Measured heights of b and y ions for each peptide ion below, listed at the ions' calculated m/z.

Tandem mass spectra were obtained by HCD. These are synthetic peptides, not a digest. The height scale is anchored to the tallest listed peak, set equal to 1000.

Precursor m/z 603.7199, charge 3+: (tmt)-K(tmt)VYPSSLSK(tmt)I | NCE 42
#1 132.102 (10) y1
#2 294.218 (620) b1^2
#3 343.752 (980) b2^2
#4 425.284 (1000) b3^2
#5 473.810 (60) b4^2
#6 480.800 (40) y7^2
#7 489.360 (240) y2
#8 517.326 (250) b5^2
#9 560.842 (310) b6^2
#10 576.392 (560) y3
#11 587.428 (370) b1
#12 617.384 (100) b7^2
#13 660.900 (80) b8^2
#14 686.497 (200) b2
#15 689.476 (170) y4
#16 776.508 (260) y5
#17 849.560 (230) b3
#18 863.540 (320) y6
#19 960.593 (700) y7
#20 1033.645 (30) b5
#21 1120.677 (80) b6
#22 1123.656 (130) y8
#23 1222.724 (50) y9
#24 1233.761 (40) b7
#25 1320.793 (30) b8

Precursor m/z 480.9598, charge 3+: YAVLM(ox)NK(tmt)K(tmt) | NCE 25
#1 235.108 (450) b2
#2 334.176 (180) b3
#3 367.270 (60) y2^2
#4 376.276 (170) y1
#5 424.292 (340) y3^2
#6 447.260 (30) b4
#7 497.810 (760) y4^2
#8 533.302 (30) b7^2
#9 554.352 (1000) y5^2
#10 594.296 (10) b5
#11 603.886 (600) y6^2
#12 639.404 (200) y7^2

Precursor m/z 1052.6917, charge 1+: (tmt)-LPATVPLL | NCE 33
#1 245.186 (20) y2
#2 342.239 (250) y3
#3 343.254 (1000) b1
#4 440.307 (50) b2
#5 441.307 (70) y4
#6 511.344 (170) b3
#7 612.392 (730) b4
#8 613.392 (850) y6
#9 710.445 (60) y7
#10 711.460 (600) b5
#11 808.513 (10) b6
#12 921.597 (10) b7

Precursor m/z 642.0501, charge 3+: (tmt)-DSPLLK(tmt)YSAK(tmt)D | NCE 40
#1 345.197 (1000) b1
#2 432.229 (550) b2
#3 491.303 (250) y2
#4 556.858 (400) b6^2
#5 562.340 (250) y3
#6 585.350 (200) y6^2
#7 638.389 (150) b7^2
#8 649.372 (500) y4
#9 681.905 (200) b8^2
#10 698.434 (50) y8^2
#11 717.424 (100) b9^2
#12 746.961 (400) y9^2
#13 755.450 (250) b5
#14 790.477 (550) y10^2
#15 812.435 (600) y5
#16 1169.693 (50) y6

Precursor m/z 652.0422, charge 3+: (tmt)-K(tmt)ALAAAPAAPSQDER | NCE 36
#1 175.119 (160) y1
#2 294.218 (60) b1^2
#3 304.162 (600) y2
#4 329.736 (170) b2^2
#5 366.170 (80) y6^2
#6 386.278 (380) b3^2
#7 401.688 (30) y7^2
#8 419.188 (20) y3
#9 421.797 (640) b4^2
#10 457.315 (1000) b5^2
#11 485.733 (120) y9^2
#12 492.834 (950) b6^2
#13 541.360 (60) b7^2
#14 547.247 (20) y4
#15 576.879 (300) b8^2
#16 587.428 (40) b1
#17 612.397 (180) b9^2
#18 634.279 (50) y5
#19 658.465 (40) b2
#20 731.332 (380) y6
#21 771.549 (50) b3
#22 802.369 (150) y7
#23 825.983 (50) b13^2
#24 842.586 (90) b4
#25 873.406 (140) y8
#26 890.504 (10) b14^2
#27 913.624 (170) b5
#28 970.459 (550) y9
#29 984.661 (200) b6
#30 1041.496 (90) y10
#31 1112.533 (90) y11
#32 1152.750 (30) b8
#33 1183.570 (80) y12
#34 1223.788 (40) b9
#35 1296.654 (20) y13
#36 1367.691 (20) y14

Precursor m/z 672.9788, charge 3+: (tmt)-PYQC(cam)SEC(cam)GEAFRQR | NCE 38
#1 175.119 (1000) y1
#2 230.143 (62) y3^2
#3 303.178 (375) y2
#4 303.677 (75) y4^2
#5 327.223 (38) b1
#6 339.196 (675) y5^2
#7 403.717 (25) y6^2
#8 432.228 (175) y7^2
#9 459.279 (50) y3
#10 490.286 (825) b2
#11 512.243 (763) y8^2
#12 576.764 (62) y9^2
#13 606.347 (75) y4
#14 618.345 (1000) b3
#15 620.280 (88) y10^2
#16 677.384 (200) y5
#17 700.296 (162) y11^2
#18 764.325 (125) y12^2
#19 778.376 (387) b4
#20 806.427 (38) y6
#21 845.857 (88) y13^2
#22 857.879 (188) b12^2
#23 863.448 (125) y7
#24 865.408 (275) b5
#25 921.909 (375) b13^2
#26 994.450 (400) b6
#27 1023.479 (88) y8
#28 1154.481 (50) b7
#29 1340.545 (62) b9

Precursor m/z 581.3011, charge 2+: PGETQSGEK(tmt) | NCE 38
#1 155.081 (370) b2
#2 284.124 (410) b3
#3 376.276 (430) y1
#4 385.172 (220) b4
#5 505.318 (140) y2
#6 562.340 (630) y3
#7 649.372 (1000) y4
#8 777.430 (280) y5
#9 878.478 (250) y6
#10 1064.542 (180) y8

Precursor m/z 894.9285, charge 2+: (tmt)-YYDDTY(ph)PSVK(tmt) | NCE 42
#1 376.276 (1000) y1
#2 393.234 (820) b1
#3 475.344 (250) y2
#4 556.297 (200) b2
#5 562.376 (120) y3
#6 659.429 (780) y4
#7 671.324 (510) b3
#8 786.351 (730) b4
#9 887.398 (220) b5
#10 902.459 (40) y5
#11 1003.506 (40) y6
#12 1118.533 (30) y7
#13 1130.428 (40) b6

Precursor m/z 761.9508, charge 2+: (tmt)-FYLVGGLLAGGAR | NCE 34
#1 175.119 (270) y1
#2 377.239 (970) b1
#3 431.236 (140) y5
#4 540.302 (720) b2
#5 544.320 (100) y6
#6 653.386 (690) b3
#7 714.426 (160) y8
#8 752.454 (560) b4
#9 771.447 (1000) y9
#10 809.476 (160) b5
#11 866.497 (440) b6
#12 870.516 (700) y10
#13 979.581 (510) b7
#14 983.600 (550) y11
#15 1092.666 (180) b8
#16 1146.663 (850) y12
#17 1163.703 (160) b9
#18 1277.745 (80) b11
#19 1348.783 (140) b12

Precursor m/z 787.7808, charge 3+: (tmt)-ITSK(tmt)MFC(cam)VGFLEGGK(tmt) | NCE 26
#1 343.254 (160) b1
#2 376.276 (140) y1
#3 433.297 (100) y2
#4 444.800 (50) b4^2
#5 490.319 (470) y3
#6 510.320 (100) b5^2
#7 583.854 (240) b6^2
#8 619.361 (520) y4
#9 663.869 (340) b7^2
#10 713.404 (660) b8^2
#11 732.445 (370) y5
#12 741.914 (340) b9^2
#13 815.448 (720) b10^2
#14 871.991 (710) b11^2
#15 879.514 (100) y6
#16 936.535 (1000) y7
#17 959.520 (60) y13^2
#18 965.023 (100) b13^2
#19 993.533 (60) b14^2
#20 1010.044 (210) y14^2
#21 1035.604 (100) y8
#22 1166.701 (60) b6
#23 1195.634 (90) y9

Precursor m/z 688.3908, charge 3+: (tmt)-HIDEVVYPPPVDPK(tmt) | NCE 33
#1 298.174 (30) b3^2
#2 362.695 (242) b4^2
#3 367.229 (61) b1
#4 376.276 (106) y1
#5 392.742 (121) y5^2
#6 412.229 (273) b5^2
#7 441.268 (742) y6^2
#8 461.763 (61) b6^2
#9 473.328 (1000) y2
#10 480.313 (61) b2
#11 489.795 (667) y7^2
#12 571.326 (30) y8^2
#13 588.355 (106) y3
#14 595.340 (136) b3
#15 687.424 (30) y4
#16 688.874 (76) b10^2
#17 724.383 (318) b4
#18 784.477 (242) y5
#19 823.451 (500) b5
#20 881.529 (273) y6
#21 922.520 (530) b6
#22 978.582 (151) y7
#23 1085.583 (288) b7

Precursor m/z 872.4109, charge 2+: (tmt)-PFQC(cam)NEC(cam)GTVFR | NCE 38
#1 175.119 (1000) y1
#2 322.187 (230) y2
#3 327.223 (50) b1
#4 421.256 (130) y3
#5 474.291 (550) b2
#6 522.303 (80) y4
#7 579.325 (230) y5
#8 602.350 (600) b3
#9 739.356 (430) y6
#10 762.381 (230) b4
#11 868.398 (110) y7
#12 876.424 (220) b5
#13 982.441 (140) y8
#14 1005.466 (320) b6
#15 1142.472 (190) y9
#16 1165.497 (80) b7
#17 1222.518 (90) b8
#18 1270.530 (130) y10
#19 1323.566 (140) b9
#20 1417.599 (120) y11
#21 1422.634 (30) b10
#22 1569.703 (140) b11